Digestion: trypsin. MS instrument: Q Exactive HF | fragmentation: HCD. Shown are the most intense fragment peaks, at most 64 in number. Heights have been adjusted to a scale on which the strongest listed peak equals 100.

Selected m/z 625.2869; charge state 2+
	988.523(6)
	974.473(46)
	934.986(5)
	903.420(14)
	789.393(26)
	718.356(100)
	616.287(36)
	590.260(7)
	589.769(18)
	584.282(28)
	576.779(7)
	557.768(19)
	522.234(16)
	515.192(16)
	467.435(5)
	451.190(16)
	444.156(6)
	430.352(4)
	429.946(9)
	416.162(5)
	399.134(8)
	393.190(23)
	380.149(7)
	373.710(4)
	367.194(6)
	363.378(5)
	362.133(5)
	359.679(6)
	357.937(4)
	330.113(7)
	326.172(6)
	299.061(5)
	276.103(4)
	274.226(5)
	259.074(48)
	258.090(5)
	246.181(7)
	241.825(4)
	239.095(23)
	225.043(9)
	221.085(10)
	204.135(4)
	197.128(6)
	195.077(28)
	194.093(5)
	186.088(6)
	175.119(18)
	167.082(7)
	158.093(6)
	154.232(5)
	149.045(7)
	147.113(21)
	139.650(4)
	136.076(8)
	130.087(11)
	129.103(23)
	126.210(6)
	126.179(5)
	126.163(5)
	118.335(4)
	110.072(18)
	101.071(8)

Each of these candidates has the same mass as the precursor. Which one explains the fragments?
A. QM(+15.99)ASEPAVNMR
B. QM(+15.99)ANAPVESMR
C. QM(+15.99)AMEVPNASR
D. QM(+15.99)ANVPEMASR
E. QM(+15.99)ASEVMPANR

Answer: B
Number of matched b and y ions: 4 for A, 8 for B, 4 for C, 5 for D and 4 for E.

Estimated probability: 99%
Fragment annotation: 175.119 = y1 +R, 393.190 = y3 +SM, 522.234 = y4 +E, 718.356 = y6 +PV, 359.679 = y6(2+), 789.393 = y7 +A, 974.473 = y9 +AN, 276.103 = b2 +QM(+15.99), 158.093 = y1-NH3, 258.090 = b2-H2O, 259.074 = b2-NH3, 330.113 = b3-NH3, 444.156 = b4-NH3, 515.192 = b5-NH3, 101.071 = a1, 616.287 = precursor-H2O(2+), 186.088 = internal AN, 197.128 = internal PV, 326.172 = internal PVE